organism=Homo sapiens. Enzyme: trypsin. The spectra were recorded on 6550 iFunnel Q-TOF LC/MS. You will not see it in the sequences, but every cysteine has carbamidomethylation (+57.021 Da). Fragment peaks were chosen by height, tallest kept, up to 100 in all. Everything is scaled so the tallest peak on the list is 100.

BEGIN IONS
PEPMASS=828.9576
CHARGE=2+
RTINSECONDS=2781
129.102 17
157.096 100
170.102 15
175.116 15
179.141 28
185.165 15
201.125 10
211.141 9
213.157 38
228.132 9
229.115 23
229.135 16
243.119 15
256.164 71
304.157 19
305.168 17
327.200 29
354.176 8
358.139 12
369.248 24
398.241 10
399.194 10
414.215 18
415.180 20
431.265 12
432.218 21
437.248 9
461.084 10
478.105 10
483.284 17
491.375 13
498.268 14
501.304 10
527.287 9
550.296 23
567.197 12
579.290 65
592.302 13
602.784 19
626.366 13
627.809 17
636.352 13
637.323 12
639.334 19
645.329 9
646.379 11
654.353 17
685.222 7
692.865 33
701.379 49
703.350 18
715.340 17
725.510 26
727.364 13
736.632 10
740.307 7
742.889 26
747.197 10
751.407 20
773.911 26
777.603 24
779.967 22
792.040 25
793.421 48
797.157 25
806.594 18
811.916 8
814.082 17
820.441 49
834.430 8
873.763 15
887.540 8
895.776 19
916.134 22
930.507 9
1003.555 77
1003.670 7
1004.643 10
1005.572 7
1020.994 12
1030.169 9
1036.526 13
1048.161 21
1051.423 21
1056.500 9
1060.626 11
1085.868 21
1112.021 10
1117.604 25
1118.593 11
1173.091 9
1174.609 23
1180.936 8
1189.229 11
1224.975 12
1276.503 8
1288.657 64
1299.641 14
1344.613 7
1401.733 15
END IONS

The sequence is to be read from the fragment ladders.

Taking the precursor at m/z 828.9576 with its charge of 2+, we get a neutral mass of 1655.901 Da.

Take water plus a proton (19.018) as the start and read the y series from the C-terminus:
y1 175.116: +156.098 = R
y2 304.157: +129.041 = E
y3 432.218: +128.061 = Q
y4 579.290: +147.072 = F
y6 793.421: +214.131 = a gap, perhaps L/I + T
y8 1003.555: +210.134 = a gap, perhaps L/I + P
y9 1117.604: +114.049 = N
y10 1174.609: +57.005 = G
y11 1288.657: +114.048 = N
y12 1401.733: +113.076 = L/I
From the end of the y ladder to the whole peptide (MH+): 255.17 = a gap, perhaps R + V

Starting from a proton (1.007), the b series reads from the N-terminus:
b(n) 157.096: +156.089 = a gap, perhaps R, or G + V
b(n) 256.164: +99.068 = V
b(n) 369.248: +113.084 = L/I
b(n) 483.284: +114.036 = N
b(n) 654.353: +171.069 = a gap, perhaps G + N
b(n) 751.407: +97.054 = P

Joining the ladders at b 751.407 and y 793.421: 113.09 = L/I

Partial sequence: {156.089}VLNGNPL{214.131}FQER. L stands for leucine or isoleucine, which have the same mass.

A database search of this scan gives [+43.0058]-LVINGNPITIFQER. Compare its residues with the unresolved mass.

- [+43.0058]-L: calculated 156.090, observed 156.089
- TI: calculated 214.132, observed 214.131
Whole peptide: calculated 1655.900 Da, measured 1655.901.

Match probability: 0.85
Ion assignments: 157.10 b1, 1003.56 y8, 256.16 b2, 579.29 y4, 1288.66 y11, 820.44 prec-NH3²⁺, 701.38 y12²⁺, 793.42 y6, 213.16 int(VI), 692.87 y12-NH3²⁺, 327.20 int(VIN), 1117.60 y9, 369.25 b3, 550.30 y9-H2O²⁺, 1174.61 y10, 432.22 y3, 751.41 b7, 304.16 y2, 414.22 y3-H2O, 483.28 b4, 654.35 b6, 129.10 a1, 175.12 y1, 1401.73 y12, 185.17 int(VI-CO), 636.35 b6-H2O, 637.32 b6-NH3, 1060.63 b10-H2O, 399.19 int(INGN), 228.13 int(IN), 211.14 int(PI)